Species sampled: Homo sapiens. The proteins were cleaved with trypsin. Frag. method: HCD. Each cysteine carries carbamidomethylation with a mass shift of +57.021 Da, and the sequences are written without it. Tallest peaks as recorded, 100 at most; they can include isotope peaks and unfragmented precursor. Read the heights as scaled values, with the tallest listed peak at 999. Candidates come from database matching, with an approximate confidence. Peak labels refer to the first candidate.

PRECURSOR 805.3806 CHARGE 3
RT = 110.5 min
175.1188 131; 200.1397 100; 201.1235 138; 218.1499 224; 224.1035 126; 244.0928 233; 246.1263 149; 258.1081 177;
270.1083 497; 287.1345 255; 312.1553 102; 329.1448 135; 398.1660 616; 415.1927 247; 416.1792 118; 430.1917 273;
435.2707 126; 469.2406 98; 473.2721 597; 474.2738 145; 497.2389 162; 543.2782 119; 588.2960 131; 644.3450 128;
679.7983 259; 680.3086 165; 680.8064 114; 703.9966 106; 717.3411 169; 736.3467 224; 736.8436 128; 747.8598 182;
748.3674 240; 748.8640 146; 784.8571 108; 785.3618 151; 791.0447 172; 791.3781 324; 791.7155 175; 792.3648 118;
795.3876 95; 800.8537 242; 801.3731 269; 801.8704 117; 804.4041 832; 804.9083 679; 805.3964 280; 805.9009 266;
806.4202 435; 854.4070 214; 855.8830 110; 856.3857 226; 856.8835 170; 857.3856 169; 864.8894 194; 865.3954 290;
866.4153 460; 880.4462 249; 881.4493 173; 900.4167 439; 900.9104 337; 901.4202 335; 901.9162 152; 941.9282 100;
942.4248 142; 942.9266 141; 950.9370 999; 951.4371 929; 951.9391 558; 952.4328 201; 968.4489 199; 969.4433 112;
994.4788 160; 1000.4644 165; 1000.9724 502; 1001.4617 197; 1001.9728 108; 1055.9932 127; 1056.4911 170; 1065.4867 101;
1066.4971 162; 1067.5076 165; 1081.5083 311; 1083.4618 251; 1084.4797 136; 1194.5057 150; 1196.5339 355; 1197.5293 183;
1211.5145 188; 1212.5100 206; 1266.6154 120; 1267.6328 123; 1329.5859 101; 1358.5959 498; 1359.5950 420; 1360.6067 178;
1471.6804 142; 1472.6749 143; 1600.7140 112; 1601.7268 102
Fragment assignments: 218.1499 is y2 +AK, 473.2721 is y5 +GPT, 588.2960 is y6 +D, 717.3411 is y7 +E, 854.4070 is y8 +H, 968.4489 is y9 +N, 1083.4618 is y10 +D, 1211.5145 is y11 +Q, 1358.5959 is y12 +F, 679.7983 is y12²⁺, 1471.6804 is y13 +I, 736.3467 is y13²⁺, 1600.7140 is y14 +E, 800.8537 is y14²⁺, 864.8894 is y15²⁺ +Q, 900.4167 is y16²⁺ +A, 950.9370 is y17²⁺ +T, 1000.4644 is y18²⁺ +V, 287.1345 is b2 +[Carbamyl]-KD, 415.1927 is b3 +Q, 200.1397 is y2-H2O, 201.1235 is y2-NH3, 1194.5057 is y11-NH3, 792.3648 is y14-NH3²⁺, 855.8830 is y15-H2O²⁺, 856.3857 is y15-NH3²⁺, 941.9282 is y17-H2O²⁺, 942.4248 is y17-NH3²⁺, 1055.9932 is y19-NH3²⁺, 270.1083 is b2-NH3, 398.1660 is b3-NH3, 497.2389 is b4-NH3, 244.0928 is internal-DQ, 258.1081 is internal-QE, 329.1448 is internal-AQE, 430.1917 is internal-TAQE, 474.2738 is y5 iso1, 736.8436 is y13²⁺ iso1, 856.8835 is y15-NH3²⁺ iso1, 857.3856 is y15-NH3²⁺ iso2, 865.3954 is y15²⁺ iso1, 900.9104 is y16²⁺ iso1, 901.4202 is y16²⁺ iso2, 901.9162 is y16²⁺ iso3, 942.9266 is y17-NH3²⁺ iso1, 951.4371 is y17²⁺ iso1, 951.9391 is y17²⁺ iso2, 952.4328 is y17²⁺ iso3, 1056.4911 is y19-NH3²⁺ iso1, 1212.5100 is y11 iso1, 1359.5950 is y12 iso1, 1360.6067 is y12 iso2, 1472.6749 is y13 iso1, 1601.7268 is y14 iso1
Peptide candidates:
1) [Carbamyl]-KDQVTAQEIFQDNHEDGPTAK	very high
Calculated monoisotopic mass: 2413.1146 Da | Share of listed intensity explained: 59% | Protein match: X-ray repair cross-complementing protein 5 (XRCC5, P13010) | Observed mass: 2413.120 Da | Residues the ladder does not order: K1-D2, G17-T19, A20-K21